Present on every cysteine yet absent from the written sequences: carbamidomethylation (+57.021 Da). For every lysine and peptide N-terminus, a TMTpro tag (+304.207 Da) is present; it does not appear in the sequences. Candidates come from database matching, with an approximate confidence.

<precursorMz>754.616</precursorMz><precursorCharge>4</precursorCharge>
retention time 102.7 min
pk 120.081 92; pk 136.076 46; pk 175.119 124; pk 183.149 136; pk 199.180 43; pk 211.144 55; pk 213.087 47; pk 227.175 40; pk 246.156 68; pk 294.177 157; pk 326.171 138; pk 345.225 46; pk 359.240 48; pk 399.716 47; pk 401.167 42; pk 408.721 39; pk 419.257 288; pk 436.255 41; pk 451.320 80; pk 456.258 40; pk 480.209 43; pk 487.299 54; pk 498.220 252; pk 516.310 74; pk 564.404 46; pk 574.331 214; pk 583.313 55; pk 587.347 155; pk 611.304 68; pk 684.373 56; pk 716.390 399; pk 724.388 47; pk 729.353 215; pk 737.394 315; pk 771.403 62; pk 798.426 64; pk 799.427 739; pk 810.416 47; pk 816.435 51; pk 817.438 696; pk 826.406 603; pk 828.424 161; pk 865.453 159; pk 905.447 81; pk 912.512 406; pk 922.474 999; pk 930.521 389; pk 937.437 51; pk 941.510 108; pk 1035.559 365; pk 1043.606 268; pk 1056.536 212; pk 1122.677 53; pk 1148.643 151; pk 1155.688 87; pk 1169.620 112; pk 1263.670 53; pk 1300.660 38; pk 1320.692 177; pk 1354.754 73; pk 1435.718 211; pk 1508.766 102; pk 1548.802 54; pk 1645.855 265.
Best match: MFTSGIDLMDM[Oxidation]ASDILQPPGDDVAR (60%); or MFTSGIDLM[Oxidation]DMASDILQPPGDDVAR (40%)
Protein: Delta(3,5)-Delta(2,4)-dienoyl-CoA isomerase, mitochondrial (Ech1, Q62651)
Residues: 112-136
Peak labels, taking the likeliest candidate: y8 (826.406) | y7 (729.353) | b7 (1056.536) | y14-H2O (1435.718) | b5 (828.424) | y1 (175.119) | b8 (1169.620) | b6 (941.510) | imm F (120.081) | y2 (246.156) | b4 (771.403) | b3 (684.373) | y9-NH3 (937.437) | b5-H2O (810.416) | y3 (345.225) | int(DDVA) (401.167) | b1 (436.255) | b9 (1300.660)

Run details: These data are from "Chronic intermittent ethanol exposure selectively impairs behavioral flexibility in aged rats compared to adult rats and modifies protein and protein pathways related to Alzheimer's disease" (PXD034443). The specimen is from Rattus norvegicus. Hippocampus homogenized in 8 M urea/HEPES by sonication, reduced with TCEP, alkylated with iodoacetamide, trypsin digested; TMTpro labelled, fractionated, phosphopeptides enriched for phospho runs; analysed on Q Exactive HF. Conditions of this sample: material: hippocampus; time: aged (70 weeks old at start); tmt mix: ethanol gavage and water gavage rats; fraction: 1. The proteins had been digested by trypsin. Recorded on Q Exactive HF.